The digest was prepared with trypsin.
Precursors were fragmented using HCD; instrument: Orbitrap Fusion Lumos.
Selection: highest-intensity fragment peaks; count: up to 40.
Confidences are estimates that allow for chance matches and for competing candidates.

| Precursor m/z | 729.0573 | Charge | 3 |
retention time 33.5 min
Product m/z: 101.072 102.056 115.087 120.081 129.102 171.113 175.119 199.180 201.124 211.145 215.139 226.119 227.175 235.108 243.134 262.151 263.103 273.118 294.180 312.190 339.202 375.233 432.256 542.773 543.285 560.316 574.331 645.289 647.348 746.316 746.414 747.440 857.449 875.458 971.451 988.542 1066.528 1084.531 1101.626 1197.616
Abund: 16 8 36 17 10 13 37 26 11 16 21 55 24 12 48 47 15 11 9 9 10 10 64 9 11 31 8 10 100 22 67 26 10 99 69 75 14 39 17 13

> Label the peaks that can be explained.
imm Q (101.07), imm E (102.06), a2 (171.11), y1 (175.12), int(LL-28) (199.18), int(LS) (201.12), int(PL) (211.15), int(LE-28) (215.14), int(PQ) (226.12), int(LL) (227.18), int(LE) (243.13), y2 (262.15), int(SQG) (273.12), b3-18 (294.18), b3 (312.19), int(PQL) (339.20), y3 (375.23), y4 (432.26), y5-17 (543.29), y5 (560.32), b6 (645.29), y6 (647.35), y7 (746.41), y8-18 (857.45), y8 (875.46), b9 (971.45), y9 (988.54), b10-18 (1066.53), b10 (1084.53), y10 (1101.63), b11 (1197.62)

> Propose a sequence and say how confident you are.
TPLADM[+15.9949]TPQLLLEVSQGLSR
Estimated probability: 0.99
Not ruled out: nothing close

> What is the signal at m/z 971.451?
The signal at m/z 971.451 is annotated b9: the first 9 residues (TPLADMTPQ), charge 1+.